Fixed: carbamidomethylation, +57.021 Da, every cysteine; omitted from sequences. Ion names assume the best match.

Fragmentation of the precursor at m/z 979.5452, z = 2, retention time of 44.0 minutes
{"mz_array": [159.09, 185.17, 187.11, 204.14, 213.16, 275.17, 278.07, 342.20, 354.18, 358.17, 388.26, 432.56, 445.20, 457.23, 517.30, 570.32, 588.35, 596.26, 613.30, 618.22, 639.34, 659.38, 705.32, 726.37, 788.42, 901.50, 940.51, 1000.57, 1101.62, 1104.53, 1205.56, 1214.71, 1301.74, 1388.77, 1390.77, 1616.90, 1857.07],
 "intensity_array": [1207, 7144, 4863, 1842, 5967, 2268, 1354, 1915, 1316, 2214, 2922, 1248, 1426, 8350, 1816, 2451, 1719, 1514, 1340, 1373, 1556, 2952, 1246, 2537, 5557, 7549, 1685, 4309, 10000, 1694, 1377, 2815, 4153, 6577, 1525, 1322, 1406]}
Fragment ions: none
First choice: no confident match

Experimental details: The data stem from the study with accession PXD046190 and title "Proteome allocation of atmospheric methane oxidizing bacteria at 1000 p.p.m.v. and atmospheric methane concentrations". Organisms in this study: Methylocystis rosea SV97 and Methylocapsa palsarum. Experimental condition: strain: MG08; material: cells from filter culture. Digestion: trypsin. These are HCD spectra acquired on Orbitrap Exploris 480.